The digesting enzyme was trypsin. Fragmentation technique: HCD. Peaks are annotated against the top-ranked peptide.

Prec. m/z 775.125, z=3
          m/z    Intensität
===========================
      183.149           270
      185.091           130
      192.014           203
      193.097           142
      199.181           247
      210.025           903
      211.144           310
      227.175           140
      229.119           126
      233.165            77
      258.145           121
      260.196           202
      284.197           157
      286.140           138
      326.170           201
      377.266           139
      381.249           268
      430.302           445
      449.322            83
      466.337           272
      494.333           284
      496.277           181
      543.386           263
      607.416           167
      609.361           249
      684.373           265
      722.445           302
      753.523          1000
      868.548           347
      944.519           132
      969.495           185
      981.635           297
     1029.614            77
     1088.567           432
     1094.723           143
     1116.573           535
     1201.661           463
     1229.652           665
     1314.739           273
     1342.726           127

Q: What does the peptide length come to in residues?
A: 21 residues.

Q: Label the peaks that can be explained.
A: 260.196 = y2 +LK, 430.302 = y4 +GL, 543.386 = y5 +L, 753.523 = y7 +PL, 377.266 = y7++, 868.548 = y8 +D, 981.635 = y9 +I, 1094.723 = y10 +I, 286.140 = b3 +GDL, 684.373 = b6 +ELR, 969.495 = b9 +PST, 1116.573 = b10 +F, 1229.652 = b11 +L, 1342.726 = b12 +I, 258.145 = a3, 1088.567 = a10, 1201.661 = a11, 1314.739 = a12, 183.149 = internal PL-CO, 185.091 = internal PS, 199.181 = internal LI-CO, 211.144 = internal PL, 227.175 = internal LI, 229.119 = internal DL, 284.197 = internal LLG, 326.170 = internal IDP, 381.249 = internal PLLG, 494.333 = internal PLLGL, 607.416 = internal PLLGLL

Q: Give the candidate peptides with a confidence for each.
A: GDLELRPSTFLIIDPLLGLLK (prob. 99%)